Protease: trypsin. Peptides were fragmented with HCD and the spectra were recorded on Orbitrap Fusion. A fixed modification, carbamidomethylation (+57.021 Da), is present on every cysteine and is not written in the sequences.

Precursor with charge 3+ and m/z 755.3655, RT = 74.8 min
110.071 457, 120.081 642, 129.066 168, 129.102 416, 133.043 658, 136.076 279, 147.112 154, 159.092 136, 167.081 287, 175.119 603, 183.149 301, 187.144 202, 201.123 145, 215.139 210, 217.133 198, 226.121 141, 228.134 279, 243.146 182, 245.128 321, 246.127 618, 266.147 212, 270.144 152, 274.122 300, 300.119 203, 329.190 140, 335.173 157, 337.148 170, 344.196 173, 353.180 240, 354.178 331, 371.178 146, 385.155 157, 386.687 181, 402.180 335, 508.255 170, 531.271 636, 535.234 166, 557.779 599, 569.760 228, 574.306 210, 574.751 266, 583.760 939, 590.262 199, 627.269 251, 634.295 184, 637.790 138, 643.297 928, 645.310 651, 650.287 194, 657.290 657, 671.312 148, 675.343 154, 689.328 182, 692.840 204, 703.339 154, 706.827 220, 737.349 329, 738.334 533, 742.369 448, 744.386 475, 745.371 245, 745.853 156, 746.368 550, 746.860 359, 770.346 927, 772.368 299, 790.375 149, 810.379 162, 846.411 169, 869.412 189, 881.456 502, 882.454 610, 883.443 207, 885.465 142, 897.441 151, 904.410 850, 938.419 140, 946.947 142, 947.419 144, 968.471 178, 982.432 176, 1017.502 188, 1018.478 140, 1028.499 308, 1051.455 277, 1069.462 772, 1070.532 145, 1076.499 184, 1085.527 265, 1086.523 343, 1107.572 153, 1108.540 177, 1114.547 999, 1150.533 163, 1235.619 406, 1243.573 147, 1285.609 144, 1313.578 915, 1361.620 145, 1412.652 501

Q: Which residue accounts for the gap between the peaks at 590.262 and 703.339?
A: The separation is 113.077, consistent with leucine or isoleucine (L/I) at residue mass 113.084.

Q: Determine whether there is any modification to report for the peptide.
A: No reportable modification.

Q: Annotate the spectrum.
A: 133.043 is imm(C(cam)) | 175.119 is y1 | 246.127 is a2 | 274.122 is b2 | 371.178 is int. CPL | 531.271 is y4 | 557.779 is y9++ | 590.262 is b5 | 637.790 is y10++ | 645.310 is y5 | 703.339 is b6 | 744.386 is y6 | 772.368 is b7-H2O | 790.375 is b7 | 885.465 is b8-H2O | 904.410 is y7 | 1017.502 is y8 | 1114.547 is y9 | 1150.533 is b10 | 1361.620 is y11

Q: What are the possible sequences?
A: LCSTQLSLSCPLCVNPVCR, 90%